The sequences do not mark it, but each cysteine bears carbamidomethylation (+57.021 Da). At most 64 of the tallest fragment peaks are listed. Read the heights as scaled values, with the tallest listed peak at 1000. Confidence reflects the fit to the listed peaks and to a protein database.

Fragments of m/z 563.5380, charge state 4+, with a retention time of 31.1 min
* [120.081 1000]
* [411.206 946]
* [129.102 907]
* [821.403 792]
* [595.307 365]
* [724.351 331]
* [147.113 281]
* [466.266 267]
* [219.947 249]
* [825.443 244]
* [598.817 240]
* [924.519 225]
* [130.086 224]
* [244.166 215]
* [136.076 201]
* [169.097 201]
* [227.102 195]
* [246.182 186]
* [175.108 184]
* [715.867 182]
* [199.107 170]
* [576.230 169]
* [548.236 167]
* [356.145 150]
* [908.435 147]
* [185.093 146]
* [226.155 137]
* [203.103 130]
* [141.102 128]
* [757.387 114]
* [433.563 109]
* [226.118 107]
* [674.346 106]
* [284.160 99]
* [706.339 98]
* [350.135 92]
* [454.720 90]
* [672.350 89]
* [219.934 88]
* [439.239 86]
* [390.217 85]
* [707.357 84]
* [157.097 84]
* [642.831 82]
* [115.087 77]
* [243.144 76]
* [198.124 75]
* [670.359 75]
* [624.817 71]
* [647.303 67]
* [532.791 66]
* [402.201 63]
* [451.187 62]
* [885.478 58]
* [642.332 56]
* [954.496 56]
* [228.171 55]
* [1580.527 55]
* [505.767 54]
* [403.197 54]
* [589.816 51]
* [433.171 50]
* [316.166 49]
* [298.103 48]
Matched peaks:
imm. F 120.081
y7++ 411.206
y1-H2O 129.102
y7 821.403
y5 595.307
y6 724.351
y1 147.113
y4 466.266
b11++ 598.817
y1-NH3 130.086
imm. Y 136.076
int(PA) 169.097
int(EP) 227.102
y2 246.182
b13++ 715.867
int(EP-CO) 199.107
int(PEEGY) 576.230
int(PEE) 356.145
y8 908.435
int(SP) 185.093
int(KP) 226.155
int(PA-CO) 141.102
b2-NH3 226.118
b6 674.346
y6-H2O 706.339
int(EGY) 350.135
y8++ 454.720
b12++ 672.350
b13-NH3++ 707.357
int(SP-CO) 157.097
b2 243.144
int(PKEPAF) 670.359
y7-H2O++ 402.201
y2-H2O 228.171
b9-H2O++ 505.767
int(PAFS) 403.197
b11-H2O++ 589.816
int(PAF) 316.166
ID: KNSESKPKEPAFSPEEGYVK (prob. 0.99)
Theoretical neutral mass: 2250.1168 Da; Share of listed intensity explained: 75%; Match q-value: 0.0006; Protein: Echinoderm microtubule-associated protein-like 1 (Eml1, Q05BC3); Residues: 168-187; Taxon: Mus musculus; Measured neutral mass: 2250.123 Da; Stretches of unproven order: K1-N2, S3-K6, P7-A11, G17-Y18

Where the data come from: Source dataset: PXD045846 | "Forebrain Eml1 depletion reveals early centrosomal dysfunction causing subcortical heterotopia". Species sampled: Mus musculus. Experimental condition: strain: Neuro2A; material: cells; genotype: BioID-EML1 wild type; treatment: biotin; dose: 0.05 mM; extract: streptavidin pull-down of biotinylated proteins. Digestion of the proteins employed trypsin. Acquired on Q Exactive with HCD.